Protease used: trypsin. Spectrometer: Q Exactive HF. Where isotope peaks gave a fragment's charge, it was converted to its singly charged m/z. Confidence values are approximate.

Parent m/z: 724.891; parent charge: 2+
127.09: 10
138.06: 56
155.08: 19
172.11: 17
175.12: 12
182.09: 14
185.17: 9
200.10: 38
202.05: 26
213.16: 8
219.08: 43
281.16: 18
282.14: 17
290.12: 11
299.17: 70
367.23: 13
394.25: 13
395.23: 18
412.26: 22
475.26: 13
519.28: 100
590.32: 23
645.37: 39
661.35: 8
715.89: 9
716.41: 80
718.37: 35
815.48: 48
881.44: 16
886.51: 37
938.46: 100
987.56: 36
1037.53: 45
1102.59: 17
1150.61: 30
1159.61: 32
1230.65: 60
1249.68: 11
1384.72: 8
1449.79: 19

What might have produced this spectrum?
{"QAVLVGYGAAPSSTK": "99%"}

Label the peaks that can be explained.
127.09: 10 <?>
138.06: 56 <?>
155.08: 19 <?>
172.11: 17 <a2>
175.12: 12 <?>
182.09: 14 <b2-H2O>
185.17: 9 <internal VL-CO>
200.10: 38 <b2>
202.05: 26 <?>
213.16: 8 <internal VL>
219.08: 43 <?>
281.16: 18 <b3-H2O>
282.14: 17 <b3-NH3>
290.12: 11 <?>
299.17: 70 <b3>
367.23: 13 <?>
394.25: 13 <b4-H2O>
395.23: 18 <b4-NH3>
412.26: 22 <b4>
475.26: 13 <?>
519.28: 100 <y5>
590.32: 23 <y6>
645.37: 39 <?>
661.35: 8 <y7>
715.89: 9 <precursor-H2O^2>
716.41: 80 <?>
718.37: 35 <y8>
815.48: 48 <?>
881.44: 16 <y9>
886.51: 37 <?>
938.46: 100 <y10>
987.56: 36 <?>
1037.53: 45 <y11>
1102.59: 17 <?>
1150.61: 30 <y12>
1159.61: 32 <?>
1230.65: 60 <?>
1249.68: 11 <y13>
1384.72: 8 <?>
1449.79: 19 <?>

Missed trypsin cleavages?
There are none.

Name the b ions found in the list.
b2, b3 and b4.